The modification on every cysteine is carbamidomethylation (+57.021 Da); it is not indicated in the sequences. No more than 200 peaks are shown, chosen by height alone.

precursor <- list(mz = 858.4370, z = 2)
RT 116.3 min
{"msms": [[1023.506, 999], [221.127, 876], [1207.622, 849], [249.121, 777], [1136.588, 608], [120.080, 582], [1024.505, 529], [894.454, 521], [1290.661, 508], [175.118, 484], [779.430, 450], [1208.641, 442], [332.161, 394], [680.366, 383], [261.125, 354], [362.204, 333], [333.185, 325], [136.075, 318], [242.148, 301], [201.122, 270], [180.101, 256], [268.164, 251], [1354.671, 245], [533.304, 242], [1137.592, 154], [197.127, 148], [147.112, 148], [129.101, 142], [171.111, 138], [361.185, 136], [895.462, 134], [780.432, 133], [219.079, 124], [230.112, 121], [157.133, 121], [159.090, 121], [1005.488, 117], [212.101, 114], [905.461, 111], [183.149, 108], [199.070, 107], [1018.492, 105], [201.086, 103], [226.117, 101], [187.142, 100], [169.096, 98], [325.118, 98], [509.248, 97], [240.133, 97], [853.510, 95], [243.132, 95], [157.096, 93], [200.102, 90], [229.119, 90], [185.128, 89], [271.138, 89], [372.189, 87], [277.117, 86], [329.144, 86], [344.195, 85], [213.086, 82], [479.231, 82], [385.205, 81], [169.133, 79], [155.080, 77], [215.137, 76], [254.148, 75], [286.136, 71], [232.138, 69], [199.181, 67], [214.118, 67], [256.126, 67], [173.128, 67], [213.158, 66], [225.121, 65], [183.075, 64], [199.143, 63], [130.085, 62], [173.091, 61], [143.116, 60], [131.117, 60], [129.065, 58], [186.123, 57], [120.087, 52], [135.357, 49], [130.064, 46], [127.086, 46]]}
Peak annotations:
y1 +R: 175.118
y2 +G: 232.138
y3 +T: 333.185
y5 +SI: 533.304
y6 +F: 680.366
y7 +V: 779.430
y8 +D: 894.454
y9 +E: 1023.506
y10 +I: 1136.588
y11 +A: 1207.622
y12 +M(ox): 1354.671
b2 +TF: 249.121
b3 +L: 362.204
y9-H2O: 1005.488
y12-CH4SO: 1290.661
b3-H2O: 344.195
b9-H2O: 1018.492
a2: 221.127
internal AI-CO: 157.133
internal SI-CO: 173.128
internal AI: 185.128
internal IT-CO: 187.142
internal IT-H2O: 197.127
internal SI: 201.122
internal IT: 215.137
internal M(ox)A: 219.079
internal IE-H2O: 225.121
internal IE: 243.132
internal LM(ox): 261.125
internal LM(ox)A: 332.161
internal FLM(ox)A: 479.231
imm F: 120.080
y7 iso1: 780.432
y8 iso1: 895.462
y9 iso1: 1024.505
y10 iso1: 1137.592
Plausible peptides:
1) TFLM(ox)AIEDVFSITGR (prob. 99%)
Modified residues: oxidation on M4 | Chemical formula: C77H122N18O24S | Theoretical neutral mass: 1714.8600 Da | Bond coverage: 12 of 14 | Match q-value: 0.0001 | From protein: Elongation factor Tu (tufA, G9FI86) | Location: 220-234 | Residues whose order the peaks leave open: T1-F2, S11-I12

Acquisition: Sample species: Phaeocystis antarctica. Enzyme used for proteolysis: trypsin. Run on Q Exactive.